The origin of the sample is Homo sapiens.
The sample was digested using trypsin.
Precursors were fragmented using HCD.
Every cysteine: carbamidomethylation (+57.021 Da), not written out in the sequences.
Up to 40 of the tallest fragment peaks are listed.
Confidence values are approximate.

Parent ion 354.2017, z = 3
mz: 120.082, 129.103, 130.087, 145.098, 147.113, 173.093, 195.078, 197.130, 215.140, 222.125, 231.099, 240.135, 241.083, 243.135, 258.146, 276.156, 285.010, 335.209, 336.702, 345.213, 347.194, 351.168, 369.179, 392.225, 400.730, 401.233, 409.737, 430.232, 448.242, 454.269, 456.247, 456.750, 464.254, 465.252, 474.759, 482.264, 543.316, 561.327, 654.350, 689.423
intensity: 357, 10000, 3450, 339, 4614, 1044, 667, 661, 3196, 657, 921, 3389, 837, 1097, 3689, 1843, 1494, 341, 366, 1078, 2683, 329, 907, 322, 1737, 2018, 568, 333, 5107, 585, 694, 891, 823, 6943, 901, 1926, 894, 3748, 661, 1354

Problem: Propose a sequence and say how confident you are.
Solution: LEEKLTAEK (confident, 99%)

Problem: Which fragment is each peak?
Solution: y1 (147.113), y2 (276.156), y3 (347.194), y4 (448.242), y5 (561.327), y6 (689.423), y6(2+) (345.213), y7(2+) (409.737), b2 (243.135), y1-H2O (129.103), y1-NH3 (130.087), y2-H2O (258.146), y4-H2O (430.232), y5-H2O (543.316), y6-NH3(2+) (336.702), y7-H2O(2+) (400.730), y8-H2O(2+) (465.252), b4-H2O (482.264), a2 (215.140), internal-TA-CO (145.098), internal-TA (173.093)

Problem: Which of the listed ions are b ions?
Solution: b2.

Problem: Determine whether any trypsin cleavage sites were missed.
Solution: The count is 1, after K4.